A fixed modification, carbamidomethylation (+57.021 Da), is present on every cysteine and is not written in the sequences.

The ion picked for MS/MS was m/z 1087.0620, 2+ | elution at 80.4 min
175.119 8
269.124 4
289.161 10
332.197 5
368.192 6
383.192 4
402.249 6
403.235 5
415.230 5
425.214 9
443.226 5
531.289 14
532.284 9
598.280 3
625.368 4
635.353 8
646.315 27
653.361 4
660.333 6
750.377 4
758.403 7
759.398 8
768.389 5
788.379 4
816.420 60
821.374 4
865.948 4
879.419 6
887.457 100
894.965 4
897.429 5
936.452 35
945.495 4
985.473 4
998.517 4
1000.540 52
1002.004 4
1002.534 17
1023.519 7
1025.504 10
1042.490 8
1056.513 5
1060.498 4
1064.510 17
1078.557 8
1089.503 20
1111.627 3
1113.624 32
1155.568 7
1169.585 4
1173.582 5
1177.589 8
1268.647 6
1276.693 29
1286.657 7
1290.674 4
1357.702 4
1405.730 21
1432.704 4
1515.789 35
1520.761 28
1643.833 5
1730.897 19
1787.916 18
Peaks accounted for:
| m/z | ion |
|---|---|
| 175.119 | y1 +R |
| 289.161 | y2 +N |
| 402.249 | y3 +I |
| 531.289 | y4 +E |
| 646.315 | y5 +D |
| 759.398 | y6 +I |
| 816.420 | y7 +G |
| 887.457 | y8 +A |
| 1000.540 | y9 +I |
| 1113.624 | y10 +L |
| 1276.693 | y11 +Y |
| 1405.730 | y12 +E |
| 1520.761 | y13 +D |
| 1730.897 | y15 +PL |
| 865.948 | y15^2 |
| 1787.916 | y16 +G |
| 1002.004 | y19^2 +GGT |
| 443.226 | b6 |
| 653.361 | b8 +PL |
| 768.389 | b9 +D |
| 897.429 | b10 +E |
| 1060.498 | b11 +Y |
| 1173.582 | b12 +L |
| 1286.657 | b13 +I |
| 1357.702 | b14 +A |
| 368.192 | b5-H2O |
| 425.214 | b6-H2O |
| 635.353 | b8-H2O |
| 750.377 | b9-H2O |
| 879.419 | b10-H2O |
| 1042.490 | b11-H2O |
| 1155.568 | b12-H2O |
| 1268.647 | b13-H2O |
| 415.230 | a6 |
| 625.368 | a8 |
| 1078.557 | precursor-NH3^2 |
| 383.192 | internal-GPLD |
Best match: VAGGTGPLDEYLIAGIDEINR
Confidence: near certain, 99%
Modifications: none
Molecular formula: C95H153N25O33
Calculated monoisotopic mass: 2172.1063 Da
Share of listed intensity explained: 70%
Bond coverage: 16 of 20
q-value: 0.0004
Source protein: C-phycocyanin alpha subunit (cpcA, Q54715)
Observed mass: 2172.109 Da
Specificity: one end was not made by the enzyme

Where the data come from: Sample source (organism): Synechocystis sp. PCC 6803 substr. GT-S. Conditions of this sample: treatment: BS3 chemical cross-linking. The digest was prepared with trypsin. Spectrometer: Q Exactive HF.